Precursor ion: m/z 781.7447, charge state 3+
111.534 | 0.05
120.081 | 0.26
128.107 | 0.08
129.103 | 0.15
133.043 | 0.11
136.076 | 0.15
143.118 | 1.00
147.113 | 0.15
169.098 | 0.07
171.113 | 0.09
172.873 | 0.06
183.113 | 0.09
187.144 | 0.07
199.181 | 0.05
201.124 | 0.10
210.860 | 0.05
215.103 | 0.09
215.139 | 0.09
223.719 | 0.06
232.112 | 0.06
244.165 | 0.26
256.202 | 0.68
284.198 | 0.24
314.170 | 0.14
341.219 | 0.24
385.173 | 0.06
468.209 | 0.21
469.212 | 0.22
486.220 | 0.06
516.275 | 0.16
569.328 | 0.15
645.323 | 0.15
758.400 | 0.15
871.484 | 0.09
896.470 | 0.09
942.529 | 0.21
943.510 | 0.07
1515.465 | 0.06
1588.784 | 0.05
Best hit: (+57.02)-IIGIDLGTTNSC(+57.02)VAILEGNTPK (prob. 85%); anything else (prob. 15%)
PTMs: carbamidomethylation on the N-terminus and carbamidomethylation on C12; Matched intensity: 63%; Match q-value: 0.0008; Protein: Chaperone protein DnaK (dnaK, Q0K757); Precursor neutral mass: 2342.212 Da
Identified fragments: 147.113 = y1, 244.165 = y2, 516.275 = y5, 645.323 = y6, 758.400 = y7, 871.484 = y8, 942.529 = y9, 171.113 = b1, 284.198 = b2, 341.219 = b3, 569.328 = b5, 129.103 = y1-H2O, 143.118 = a1, 256.202 = a2, 133.043 = Imm-C(cam)

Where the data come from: Sample: Cupriavidus necator H16. Sample details: strain: Re2058/pCB113 (derived from H16); material: promoter pull-down eluate from crude protein extract; medium: mineral salts medium with canola oil and urea; treatment: promoter DNA pull-down. Proteolysis was carried out with trypsin. Data acquired on Q Exactive HF. Fragments with a clear isotope pattern were recalculated as singly charged ions.